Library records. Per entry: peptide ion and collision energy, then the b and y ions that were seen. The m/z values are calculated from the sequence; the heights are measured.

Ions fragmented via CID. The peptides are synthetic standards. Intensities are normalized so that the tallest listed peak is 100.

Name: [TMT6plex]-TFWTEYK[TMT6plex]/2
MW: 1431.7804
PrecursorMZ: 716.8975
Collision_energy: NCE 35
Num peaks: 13
331.218 41 b1
376.276 39 y1
478.286 55 b2
539.339 100 y2
551.792 1 y6++
664.366 51 b3
668.382 47 y3
765.413 28 b4
769.429 100 y4
894.456 68 b5
955.509 86 y5
1057.519 24 b6
1102.577 74 y6

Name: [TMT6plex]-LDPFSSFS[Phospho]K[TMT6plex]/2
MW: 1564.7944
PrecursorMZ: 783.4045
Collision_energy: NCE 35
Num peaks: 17
343.254 9 b1
376.276 18 y1
458.281 100 b2
543.274 3 y2
554.768 2 y7++
555.334 2 b3
612.281 2 y8++
690.343 34 y3
702.402 8 b4
789.434 1 b5
864.407 3 y5
876.466 2 b6
1011.475 26 y6
1023.535 4 b7
1108.528 45 y7
1190.533 2 b8
1223.555 6 y8

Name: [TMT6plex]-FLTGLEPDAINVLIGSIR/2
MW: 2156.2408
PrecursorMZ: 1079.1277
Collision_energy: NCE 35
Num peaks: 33
377.239 13 b1
432.257 4 y4
490.323 18 b2
528.332 1 y10++
545.341 4 y5
591.370 14 b3
648.392 17 b4
658.425 7 y6
755.435 2 y14++
757.493 3 y7
761.476 27 b5
834.470 2 y16++
871.536 9 y8
890.518 76 b6
984.620 5 y9
987.571 2 b7
1055.657 55 y10
1102.598 29 b8
1170.684 4 y11
1173.635 7 b9
1267.737 100 y12
1286.719 6 b10
1396.779 25 y13
1400.762 4 b11
1499.831 7 b12
1509.864 8 y14
1566.885 24 y15
1612.915 5 b13
1667.933 21 y16
1725.999 5 b14
1781.017 15 y17
1783.020 2 b15
1983.136 2 b17

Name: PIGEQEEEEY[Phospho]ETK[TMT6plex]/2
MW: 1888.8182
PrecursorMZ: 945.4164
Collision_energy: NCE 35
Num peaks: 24
376.276 32 y1
397.208 7 b4
477.323 27 y2
525.267 8 b5
606.366 21 y3
618.765 3 y7++
654.309 13 b6
683.287 3 y8++
747.316 6 y9++
783.352 17 b7
811.837 3 y10++
840.348 17 y11++
849.396 51 y4
896.890 100 y12++
912.395 69 b8
978.438 16 y5
1041.437 11 b9
1107.481 2 y6
1236.523 4 y7
1284.467 6 b10
1365.566 10 y8
1413.509 8 b11
1514.557 7 b12
1679.689 10 y11

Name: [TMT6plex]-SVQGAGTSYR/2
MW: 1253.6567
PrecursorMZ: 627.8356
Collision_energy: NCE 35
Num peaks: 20
317.202 65 b1
327.664 3 y6++
338.182 19 y2
356.175 8 y7++
416.271 66 b2
425.214 17 y3
469.738 2 y9++
526.262 6 y4
544.329 83 b3
583.283 42 y5
601.351 59 b4
654.321 18 y6
672.388 82 b5
711.342 86 y7
729.409 43 b6
830.457 72 b7
839.401 100 y8
917.489 71 b8
938.469 79 y9
1080.552 51 b9

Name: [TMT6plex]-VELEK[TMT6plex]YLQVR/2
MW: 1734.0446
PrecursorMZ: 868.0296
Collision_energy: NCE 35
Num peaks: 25
329.239 17 b1
402.246 9 y3
458.281 54 b2
515.330 14 y4
518.329 31 y6++
529.337 9 b5++
571.365 26 b3
582.851 3 y7++
610.868 14 b6++
639.393 89 y8++
667.410 29 b7++
678.393 14 y5
700.408 46 b4
703.914 23 y9++
731.440 89 b8++
780.974 100 b9++
1035.651 60 y6
1057.666 17 b5
1164.694 34 y7
1220.729 26 b6
1277.778 43 y8
1333.813 20 b7
1406.820 57 y9
1461.872 23 b8
1560.940 74 b9

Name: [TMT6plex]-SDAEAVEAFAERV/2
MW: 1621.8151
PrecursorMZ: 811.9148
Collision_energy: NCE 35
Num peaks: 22
274.187 11 y2
317.202 11 b1
432.229 89 b2
474.267 11 y4
503.266 21 b3
621.336 11 y5
632.309 63 b4
692.373 79 y6
703.346 63 b5
753.375 100 b12++
802.414 53 b6
821.415 16 y7
920.484 21 y8
931.457 84 b7
991.521 63 y9
1002.494 47 b8
1120.563 21 y10
1149.562 26 b9
1191.600 100 y11
1220.600 16 b10
1306.627 16 y12
1349.642 21 b11

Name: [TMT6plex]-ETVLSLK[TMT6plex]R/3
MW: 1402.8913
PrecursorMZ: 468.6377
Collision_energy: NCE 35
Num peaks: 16
175.119 16 y1
266.692 2 y2++
323.234 2 y3++
359.213 9 b1
366.750 3 y4++
423.292 5 y5++
460.260 10 b2
523.350 25 y7++
532.377 3 y2
559.329 39 b3
615.397 100 b7++
672.413 19 b4
732.493 2 y4
759.445 10 b5
845.577 1 y5
872.529 2 b6

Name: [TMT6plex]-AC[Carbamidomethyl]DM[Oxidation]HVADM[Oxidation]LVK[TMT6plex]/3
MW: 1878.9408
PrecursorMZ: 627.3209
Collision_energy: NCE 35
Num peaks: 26
301.207 6 b1
376.276 100 y1
425.749 22 y5++
430.683 72 b5++
461.238 22 b2
475.344 83 y2
480.217 72 b6++
510.802 17 y7++
515.736 44 b7++
573.250 89 b8++
576.265 83 b3
579.331 22 y8++
588.428 67 y3
646.767 56 b9++
652.849 72 y9++
703.309 67 b10++
710.362 11 y10++
723.300 22 b4
735.464 39 y4
752.843 78 b11++
790.378 17 y11++
850.491 33 y5
860.359 56 b5
921.528 78 y6
959.428 17 b6
1020.596 11 y7

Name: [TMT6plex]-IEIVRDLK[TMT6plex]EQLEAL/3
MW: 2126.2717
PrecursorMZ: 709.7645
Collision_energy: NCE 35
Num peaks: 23
343.254 17 b1
420.779 17 b5++
472.297 50 b2
478.292 78 b6++
573.324 11 y5
585.381 39 b3
586.858 17 y8++
644.372 100 y9++
684.449 28 b4
713.463 11 b8++
771.956 17 y11++
777.985 61 b9++
828.498 72 y12++
842.014 44 b10++
893.020 78 y13++
898.556 28 b11++
955.577 17 b6
963.077 56 b12++
998.596 6 b13++
1059.625 11 y7
1068.661 6 b7
1172.709 28 y8
1287.736 6 y9

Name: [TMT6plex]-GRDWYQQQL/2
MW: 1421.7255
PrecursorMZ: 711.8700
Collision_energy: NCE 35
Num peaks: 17
260.160 2 y2
388.219 3 y3
443.293 5 b2
454.235 5 b5++
516.278 5 y4
518.264 19 b6++
558.320 100 b3
568.778 13 y8++
582.293 46 b7++
646.323 90 b8++
679.341 18 y5
744.399 9 b4
865.420 28 y6
907.462 14 b5
1035.521 19 b6
1136.548 2 y8
1163.579 14 b7

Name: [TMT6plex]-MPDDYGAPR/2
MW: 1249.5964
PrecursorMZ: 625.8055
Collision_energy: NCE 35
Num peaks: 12
272.172 2 y2
361.211 22 b1
400.230 2 y4
563.294 100 y5
573.290 28 b3
678.321 27 y6
688.317 84 b4
851.381 2 b5
890.400 33 y8
908.402 3 b6
979.439 11 b7
1076.492 1 b8

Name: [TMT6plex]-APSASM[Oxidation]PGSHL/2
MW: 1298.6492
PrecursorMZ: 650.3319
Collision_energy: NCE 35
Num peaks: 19
269.161 20 y2
301.207 23 b1
356.193 4 y3
398.260 1 b2
413.214 2 y4
485.292 4 b3
500.232 2 y10++
510.267 79 y5
556.329 8 b4
584.785 100 b10++
643.361 10 b5
657.302 1 y6
744.334 4 y7
790.397 79 b6
815.372 2 y8
887.449 2 b7
944.471 15 b8
999.456 27 y10
1031.503 33 b9

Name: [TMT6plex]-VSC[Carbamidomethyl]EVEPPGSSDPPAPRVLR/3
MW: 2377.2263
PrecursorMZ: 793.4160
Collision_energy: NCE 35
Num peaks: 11
404.761 3 y7++
453.288 100 y8++
705.344 2 b4
723.397 10 y14++
804.412 1 b5
808.515 1 y7
837.452 1 y16++
905.568 5 y8
933.455 12 b6
1102.565 1 b19++
1473.673 19 b12